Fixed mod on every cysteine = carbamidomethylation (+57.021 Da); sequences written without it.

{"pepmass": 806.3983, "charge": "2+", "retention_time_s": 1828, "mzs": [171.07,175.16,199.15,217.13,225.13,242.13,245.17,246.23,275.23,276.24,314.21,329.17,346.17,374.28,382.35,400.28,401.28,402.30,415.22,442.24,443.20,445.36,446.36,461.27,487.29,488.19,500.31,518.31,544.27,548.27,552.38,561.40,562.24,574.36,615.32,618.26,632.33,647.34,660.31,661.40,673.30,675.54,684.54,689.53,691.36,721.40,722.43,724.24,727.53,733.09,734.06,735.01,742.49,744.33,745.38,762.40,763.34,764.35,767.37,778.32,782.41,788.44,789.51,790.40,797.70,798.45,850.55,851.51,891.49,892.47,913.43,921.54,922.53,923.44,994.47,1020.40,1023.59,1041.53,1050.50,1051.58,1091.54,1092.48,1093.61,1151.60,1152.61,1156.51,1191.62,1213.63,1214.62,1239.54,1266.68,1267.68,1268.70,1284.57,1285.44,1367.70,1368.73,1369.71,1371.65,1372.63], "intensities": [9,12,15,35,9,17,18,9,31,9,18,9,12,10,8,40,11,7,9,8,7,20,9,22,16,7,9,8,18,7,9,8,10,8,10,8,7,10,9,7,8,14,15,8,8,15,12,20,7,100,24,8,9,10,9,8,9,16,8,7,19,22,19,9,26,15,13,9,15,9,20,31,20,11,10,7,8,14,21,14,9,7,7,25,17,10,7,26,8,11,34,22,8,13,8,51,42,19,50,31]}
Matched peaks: 275.23 -> y(2), 374.28 -> y(3), 445.36 -> y(4), 574.36 -> y(5), 721.40 -> y(6), 850.55 -> y(7), 921.54 -> y(8), 1050.50 -> y(9), 1151.60 -> y(10), 1266.68 -> y(11), 1367.70 -> y(12), 684.54 -> y(12)^2+, 733.09 -> y(13)^2+, 245.17 -> b(2), 346.17 -> b(3), 461.27 -> b(4), 562.24 -> b(5), 691.36 -> b(6), 762.40 -> b(7), 891.49 -> b(8), 544.27 -> b(5)-H2O, 673.30 -> b(6)-H2O, 744.33 -> b(7)-H2O, 1020.40 -> b(9)-H2O, 217.13 -> a(2), 797.70 -> prec-H2O^2+, 446.36 -> y(4) isotope, 851.51 -> y(7) isotope, 892.47 -> b(8) isotope, 922.53 -> y(8) isotope, 1051.58 -> y(9) isotope, 1152.61 -> y(10) isotope, 1267.68 -> y(11) isotope, 1368.73 -> y(12) isotope
Proposed sequence: FPTDTEAEFEAVKK
Estimated confidence: almost certain
Runners-up: nothing close
Modifications: none
Chemical formula: C73H110N16O25
Calculated mass: 1610.7828 Da
Precursor mass error: -0.5 ppm
Share of listed intensity explained: 46%
Backbone bonds with an ion: 12 of 13
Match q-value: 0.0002

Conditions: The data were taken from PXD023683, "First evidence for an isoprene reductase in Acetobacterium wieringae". Experimental condition: organism: enrichment culture (Acetobacterium wieringae and Comamonas sp.); material: cells; medium: H2/bicarbonate minimal medium; treatment: isoprene; time: 10 days. Proteins were proteolysed with trypsin. How were the spectra acquired? On Orbitrap Fusion Lumos, using HCD. MS2 resolution: low (0.5 m/z tolerance).